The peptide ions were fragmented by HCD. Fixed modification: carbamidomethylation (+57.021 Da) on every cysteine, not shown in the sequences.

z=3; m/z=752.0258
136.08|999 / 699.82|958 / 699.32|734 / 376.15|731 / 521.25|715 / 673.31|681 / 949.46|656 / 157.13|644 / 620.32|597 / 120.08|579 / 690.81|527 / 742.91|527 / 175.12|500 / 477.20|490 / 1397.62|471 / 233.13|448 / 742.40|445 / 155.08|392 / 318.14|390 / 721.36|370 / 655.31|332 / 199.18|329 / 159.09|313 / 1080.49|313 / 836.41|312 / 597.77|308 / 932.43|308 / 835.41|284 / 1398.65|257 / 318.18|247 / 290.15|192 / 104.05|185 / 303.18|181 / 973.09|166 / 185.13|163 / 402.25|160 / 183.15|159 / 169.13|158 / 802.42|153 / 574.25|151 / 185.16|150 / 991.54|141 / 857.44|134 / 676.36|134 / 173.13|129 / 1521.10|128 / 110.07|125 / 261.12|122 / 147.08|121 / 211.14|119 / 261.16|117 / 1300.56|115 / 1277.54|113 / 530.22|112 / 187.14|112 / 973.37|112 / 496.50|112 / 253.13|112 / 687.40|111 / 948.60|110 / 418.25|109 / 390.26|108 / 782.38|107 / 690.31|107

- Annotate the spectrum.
  immonium M 104.05
immonium Y 136.08
PG internal 155.08
a2 157.13
y1 175.12
LP-CO internal 183.15
b2 185.13
LP internal 211.14
PY-CO internal 233.13
PY internal 261.12
PGY internal 318.14
PYD internal 376.15
PYDT internal 477.20
y4 521.25
y5 620.32
PYDTPV internal 673.31
y12-H2O²⁺ 690.31
y12-NH3²⁺ 690.81
y12²⁺ 699.32
y12²⁺+i 699.82
y6 721.36
y7 835.41
b8 857.44
y8-NH3 932.43
y8 949.46
y9 1080.49
y11 1300.56
y12 1397.62

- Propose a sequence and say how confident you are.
  ALPYDTPVPGYMNNTVNTMR
ID confidence: confident

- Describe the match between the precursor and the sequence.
  Theory gives m/z 752.0259; the error is then -0.1 ppm.

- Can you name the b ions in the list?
  b2 and b8.